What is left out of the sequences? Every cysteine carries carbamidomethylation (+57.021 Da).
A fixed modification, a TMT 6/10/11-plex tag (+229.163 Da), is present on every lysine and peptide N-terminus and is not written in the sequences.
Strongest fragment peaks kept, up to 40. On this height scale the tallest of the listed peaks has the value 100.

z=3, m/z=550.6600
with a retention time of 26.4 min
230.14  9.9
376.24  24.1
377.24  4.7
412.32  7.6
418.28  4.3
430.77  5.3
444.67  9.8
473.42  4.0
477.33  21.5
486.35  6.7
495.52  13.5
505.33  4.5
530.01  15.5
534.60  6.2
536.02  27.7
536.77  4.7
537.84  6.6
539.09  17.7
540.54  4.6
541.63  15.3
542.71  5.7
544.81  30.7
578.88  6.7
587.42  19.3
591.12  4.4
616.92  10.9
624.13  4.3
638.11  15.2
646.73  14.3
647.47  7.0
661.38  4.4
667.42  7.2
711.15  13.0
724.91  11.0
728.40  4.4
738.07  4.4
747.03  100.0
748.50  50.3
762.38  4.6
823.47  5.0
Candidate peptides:
- RLEMETLATK - 90%
Modifications: only the fixed ones
Formula: C66[13C]8H130N16[15N]2O21S
Theoretical neutral mass: 1648.9588 Da
Error: -0.4 ppm
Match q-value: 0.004
Source protein: Kinesin-like protein KIF14 (KIF14, Q15058)
Species: Homo sapiens
Order not shown by the fragments: R1-E5, L7-A8
Annotation:
mz,ion
376.24,y1+
377.24,y1+ M+1
444.67,b5++
477.33,y2+
495.52,b6++
544.81,precursor-H2O+++
587.42,b8++
638.11,b9++
661.38,y4+
762.38,y5+

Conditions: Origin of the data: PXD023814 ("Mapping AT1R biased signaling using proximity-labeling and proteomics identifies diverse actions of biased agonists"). The sample was sourced from Homo sapiens. Experimental condition: material: cells (streptavidin-enriched proximity-labeled proteins); genotype: doxycycline-inducible AT1R-APEX overexpression; extract: biotin-streptavidin enrichment; method: TMT multiplexed labeling, Orbitrap. Digestion: trypsin. Spectra were acquired by CID fragmentation. Fragment m/z values are accurate only to about 0.5.